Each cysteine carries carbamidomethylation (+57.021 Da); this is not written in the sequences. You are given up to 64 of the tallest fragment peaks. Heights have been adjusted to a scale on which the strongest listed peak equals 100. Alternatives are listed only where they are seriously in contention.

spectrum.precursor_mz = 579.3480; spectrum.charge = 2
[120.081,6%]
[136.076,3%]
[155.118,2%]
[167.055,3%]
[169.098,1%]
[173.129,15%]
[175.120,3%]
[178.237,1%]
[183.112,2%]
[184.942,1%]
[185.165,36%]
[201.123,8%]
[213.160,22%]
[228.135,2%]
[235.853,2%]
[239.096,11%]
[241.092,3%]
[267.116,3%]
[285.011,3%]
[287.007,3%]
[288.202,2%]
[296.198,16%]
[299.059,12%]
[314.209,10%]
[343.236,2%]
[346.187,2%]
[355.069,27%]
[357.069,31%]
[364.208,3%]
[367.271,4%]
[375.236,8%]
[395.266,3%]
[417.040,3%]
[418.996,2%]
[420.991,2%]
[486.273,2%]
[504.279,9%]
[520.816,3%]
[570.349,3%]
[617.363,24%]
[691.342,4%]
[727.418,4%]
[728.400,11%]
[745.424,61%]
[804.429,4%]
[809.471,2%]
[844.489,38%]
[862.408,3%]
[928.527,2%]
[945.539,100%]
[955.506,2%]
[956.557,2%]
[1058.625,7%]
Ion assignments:
175.120 → y1 +R
288.202 → y2 +L
375.236 → y3 +S
504.279 → y4 +E
617.363 → y5 +L
745.424 → y6 +Q
844.489 → y7 +V
945.539 → y8 +T
1058.625 → y9 +L
213.160 → b2 +VL
314.209 → b3 +T
486.273 → y4-H2O
727.418 → y6-H2O
728.400 → y6-NH3
364.208 → y6-H2O^2
520.816 → y9-H2O^2
296.198 → b3-H2O
395.266 → b4-H2O
185.165 → a2
570.349 → precursor-H2O^2
173.129 → TV-CO internal
183.112 → TV-H2O internal
201.123 → TV internal
228.135 → VQ internal
Sequence: VLTVQLESLR [99%]
Modifications: none
Theoretical neutral mass: 1156.6816 Da
Error: -0.1 ppm
Share of listed intensity explained: 73%
Bonds covered: 9 of 9
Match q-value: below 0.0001
Protein's organism: Trichoplusia ni

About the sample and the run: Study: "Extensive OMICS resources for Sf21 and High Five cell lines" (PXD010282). The study's record names Spodoptera frugiperda and Trichoplusia ni. Recorded for this sample: strain: High Five; material: cells; extract: tryptic peptides, high pH reversed-phase prefractionated; method: MaxQuant Andromeda peak list, HCD FTMS. The protease used was trypsin. Where isotope peaks gave a fragment's charge, it was converted to its singly charged m/z.